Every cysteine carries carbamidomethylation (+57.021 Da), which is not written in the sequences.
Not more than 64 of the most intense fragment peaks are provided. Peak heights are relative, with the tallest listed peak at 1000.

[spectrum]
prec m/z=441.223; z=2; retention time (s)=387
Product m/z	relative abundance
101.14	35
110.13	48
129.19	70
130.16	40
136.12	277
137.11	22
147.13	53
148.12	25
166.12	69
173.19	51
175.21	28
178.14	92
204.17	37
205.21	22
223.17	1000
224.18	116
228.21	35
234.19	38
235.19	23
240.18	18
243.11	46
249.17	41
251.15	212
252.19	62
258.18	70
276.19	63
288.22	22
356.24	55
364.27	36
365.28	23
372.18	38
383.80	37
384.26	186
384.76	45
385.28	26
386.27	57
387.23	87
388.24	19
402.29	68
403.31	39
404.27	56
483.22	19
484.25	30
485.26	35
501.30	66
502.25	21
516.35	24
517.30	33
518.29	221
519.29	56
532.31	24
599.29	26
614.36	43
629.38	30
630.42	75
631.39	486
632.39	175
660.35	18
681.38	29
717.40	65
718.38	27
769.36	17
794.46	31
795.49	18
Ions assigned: 147.13 [y1]; 276.19 [y2]; 404.27 [y3]; 518.29 [y4]; 631.39 [y5]; 794.46 [y6]; 251.15 [b2]; 364.27 [b3]; 129.19 [y1-H2O]; 258.18 [y2-H2O]; 386.27 [y3-H2O]; 387.23 [y3-NH3]; 501.30 [y4-NH3]; 614.36 [y5-NH3]; 717.40 [b6-H2O]; 223.17 [a2]; 136.12 [imm(Y)]; 388.24 [y3-NH3 isotope]; 502.25 [y4-NH3 isotope]; 519.29 [y4 isotope]; 632.39 [y5 isotope]; 795.49 [y6 isotope]
Candidates:
  SYLNQEK, 99%
Calculated monoisotopic mass: 880.4290 Da; Intensity explained: 64%; Bonds covered: 6 of 6; Residues whose order the peaks leave open: none

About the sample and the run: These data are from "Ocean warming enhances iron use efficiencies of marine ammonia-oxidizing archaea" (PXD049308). In terms of species, the sample is from Nitrosopumilus maritimus SCM1. The sample: strain: SCM1; material: whole cells; medium: trace metal clean medium with 1 mM ammonia. Enzyme used for proteolysis: trypsin. Acquisition was done on Orbitrap Fusion. Fragment masses are of low resolution, good to about 0.5 m/z.